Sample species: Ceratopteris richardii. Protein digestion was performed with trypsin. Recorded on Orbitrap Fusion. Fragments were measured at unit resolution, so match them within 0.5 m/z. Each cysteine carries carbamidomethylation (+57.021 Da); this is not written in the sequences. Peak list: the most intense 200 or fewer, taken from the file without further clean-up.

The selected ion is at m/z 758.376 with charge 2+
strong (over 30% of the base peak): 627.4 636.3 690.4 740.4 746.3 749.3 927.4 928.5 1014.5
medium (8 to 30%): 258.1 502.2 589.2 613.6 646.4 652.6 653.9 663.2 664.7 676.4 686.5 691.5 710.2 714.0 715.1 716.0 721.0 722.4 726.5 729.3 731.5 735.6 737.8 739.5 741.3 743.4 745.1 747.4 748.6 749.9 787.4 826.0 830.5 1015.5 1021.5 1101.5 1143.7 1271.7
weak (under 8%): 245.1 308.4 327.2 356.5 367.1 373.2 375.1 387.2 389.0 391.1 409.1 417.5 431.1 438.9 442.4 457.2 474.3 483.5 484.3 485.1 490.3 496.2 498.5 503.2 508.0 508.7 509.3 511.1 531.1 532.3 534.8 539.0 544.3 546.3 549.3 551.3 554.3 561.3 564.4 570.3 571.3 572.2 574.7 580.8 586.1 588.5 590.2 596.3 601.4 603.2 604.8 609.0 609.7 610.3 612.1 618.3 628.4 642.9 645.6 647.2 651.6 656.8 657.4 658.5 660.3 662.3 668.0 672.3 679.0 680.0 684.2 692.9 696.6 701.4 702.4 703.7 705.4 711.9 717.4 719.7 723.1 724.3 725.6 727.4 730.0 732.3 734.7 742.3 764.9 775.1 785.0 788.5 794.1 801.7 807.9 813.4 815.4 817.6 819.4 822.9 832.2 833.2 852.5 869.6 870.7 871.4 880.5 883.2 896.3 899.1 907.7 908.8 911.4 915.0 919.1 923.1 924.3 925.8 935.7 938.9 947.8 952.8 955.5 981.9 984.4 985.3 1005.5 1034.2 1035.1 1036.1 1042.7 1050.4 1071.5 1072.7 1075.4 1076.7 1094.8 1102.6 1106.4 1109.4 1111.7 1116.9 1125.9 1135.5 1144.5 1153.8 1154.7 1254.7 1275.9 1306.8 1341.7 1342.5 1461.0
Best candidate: LMQESPALNDIER, 99%
Calculated monoisotopic mass: 1514.7399 Da; Explained intensity: 30%; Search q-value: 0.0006; Residues whose order the peaks leave open: L1-M2, A7-L8, D10-R13
Peak annotations:
532.3  y4
646.4  y5 +N
830.5  y7 +AL
927.4  y8 +P
1014.5  y9 +S
1143.7  y10 +E
1271.7  y11 +Q
636.3  y11^2+
245.1  b2 +LM
373.2  b3 +Q
502.2  b4 +E
589.2  b5 +S
984.4  b9
627.4  y11-H2O^2+
571.3  b5-H2O
749.3  prec-H2O^2+
503.2  b4 13C
590.2  b5 13C
928.5  y8 13C
1015.5  y9 13C